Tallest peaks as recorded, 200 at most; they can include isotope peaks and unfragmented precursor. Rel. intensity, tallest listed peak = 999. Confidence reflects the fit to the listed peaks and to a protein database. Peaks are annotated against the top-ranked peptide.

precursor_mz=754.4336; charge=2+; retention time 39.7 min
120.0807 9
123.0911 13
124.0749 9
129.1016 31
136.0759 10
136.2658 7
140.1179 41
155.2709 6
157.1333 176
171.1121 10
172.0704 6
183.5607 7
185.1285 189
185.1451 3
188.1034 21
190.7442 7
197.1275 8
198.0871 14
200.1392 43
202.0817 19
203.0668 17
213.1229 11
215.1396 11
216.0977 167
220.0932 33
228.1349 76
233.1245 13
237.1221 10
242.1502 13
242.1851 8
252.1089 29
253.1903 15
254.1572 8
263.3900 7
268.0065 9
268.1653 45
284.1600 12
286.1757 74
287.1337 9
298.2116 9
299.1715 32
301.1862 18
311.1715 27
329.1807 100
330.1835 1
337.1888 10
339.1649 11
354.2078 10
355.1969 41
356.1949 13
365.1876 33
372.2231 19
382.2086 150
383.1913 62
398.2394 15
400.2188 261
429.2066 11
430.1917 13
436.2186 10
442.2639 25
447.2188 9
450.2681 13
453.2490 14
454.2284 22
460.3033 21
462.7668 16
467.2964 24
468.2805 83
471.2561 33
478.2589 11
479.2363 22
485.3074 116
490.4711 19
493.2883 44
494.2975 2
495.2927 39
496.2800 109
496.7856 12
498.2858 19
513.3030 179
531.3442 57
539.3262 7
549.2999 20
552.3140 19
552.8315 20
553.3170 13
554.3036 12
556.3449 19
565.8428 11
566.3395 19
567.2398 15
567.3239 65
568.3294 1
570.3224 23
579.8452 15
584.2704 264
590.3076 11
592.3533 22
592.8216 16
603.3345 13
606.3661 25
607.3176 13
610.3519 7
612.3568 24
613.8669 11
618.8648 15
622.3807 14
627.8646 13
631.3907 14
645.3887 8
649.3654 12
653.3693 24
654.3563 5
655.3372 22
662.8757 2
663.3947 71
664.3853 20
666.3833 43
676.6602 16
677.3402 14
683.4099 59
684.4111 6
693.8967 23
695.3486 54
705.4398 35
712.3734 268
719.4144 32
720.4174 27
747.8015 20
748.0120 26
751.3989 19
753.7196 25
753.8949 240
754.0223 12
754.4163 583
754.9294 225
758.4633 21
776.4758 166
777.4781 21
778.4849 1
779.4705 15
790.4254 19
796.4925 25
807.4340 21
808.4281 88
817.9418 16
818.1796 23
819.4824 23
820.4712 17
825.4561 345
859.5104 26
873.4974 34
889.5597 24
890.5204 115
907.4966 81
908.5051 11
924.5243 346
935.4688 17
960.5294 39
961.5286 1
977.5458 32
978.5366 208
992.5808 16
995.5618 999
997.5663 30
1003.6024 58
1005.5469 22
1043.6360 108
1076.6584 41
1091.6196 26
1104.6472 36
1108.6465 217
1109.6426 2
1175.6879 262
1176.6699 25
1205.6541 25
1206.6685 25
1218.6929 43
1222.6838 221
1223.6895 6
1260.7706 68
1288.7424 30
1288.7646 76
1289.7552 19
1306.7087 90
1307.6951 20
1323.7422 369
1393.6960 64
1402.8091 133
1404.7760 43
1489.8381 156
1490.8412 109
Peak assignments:
y2 +NS 220.0932
y4 +NL 447.2188
y6 +KH 712.3734
y7 +L 825.4561
y8 +V 924.5243
y8^2+ 462.7668
y9 +A 995.5618
y9^2+ 498.2858
y10 +I 1108.6465
y11 +N 1222.6838
y12 +T 1323.7422
b2 +AL 185.1285
b3 +T 286.1757
b4 +N 400.2188
b5 +I 513.3030
b7 +AV 683.4099
b8 +L 796.4925
b11 +KHN 1175.6879
b12 +L 1288.7646
b13 +N 1402.8091
y2-H2O 202.0817
y2-NH3 203.0668
y4-H2O 429.2066
y4-NH3 430.1917
y6-NH3 695.3486
y7-NH3 808.4281
y8-NH3 907.4966
y9-H2O 977.5458
y9-NH3 978.5366
y10-NH3 1091.6196
y11-NH3 1205.6541
y11-NH3^2+ 603.3345
y12-NH3 1306.7087
y12-H2O^2+ 653.3693
b3-H2O 268.1653
b4-H2O 382.2086
b4-NH3 383.1913
b5-H2O 495.2927
b5-NH3 496.2800
b7-NH3 666.3833
b8-NH3 779.4705
b10-H2O 1043.6360
a2 157.1333
a4 372.2231
a5 485.3074
a12 1260.7706
int(AV) 171.1121
int(TN-CO) 188.1034
int(LT-H2O) 197.1275
int(TN-H2O) 198.0871
int(NI-CO) 200.1392
int(LT) 215.1396
int(TN) 216.0977
int(NI) 228.1349
int(LK) 242.1851
int(HN) 252.1089
int(NIA) 299.1715
int(LTN-H2O) 311.1715
int(LTN) 329.1807
int(NIAV) 398.2394
int(LTNI) 442.2639
int(HNLN) 479.2363
int(LKHN) 493.2883
int(LTN) isotope 330.1835
b7 isotope 684.4111
y8-NH3 isotope 908.5051
y10 isotope 1109.6426
y11 isotope 1223.6895
Leading candidate: ALTNIAVLKHNLNS - high, 99%
Molecular formula: C66H114N20O20; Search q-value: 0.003; Protein match: HLA class II histocompatibility antigen, DQ alpha 1 chain (HLA-DQA1, P01909); Residues: 84-97; Species: Homo sapiens

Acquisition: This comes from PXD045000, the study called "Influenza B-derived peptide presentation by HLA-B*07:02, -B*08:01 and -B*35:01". The sample analysed here came from Homo sapiens. Sample conditions: strain: C1R.B*07:02; material: B-lymphoblastoid cells; genotype: transfected with HLA-B*07:02; treatment: uninfected; extract: HLA class I peptides immunopurified with W6/32 antibody; fraction: pool 8. Keep in mind that nobody digested this sample with a protease before measuring it. Instrument = Q Exactive.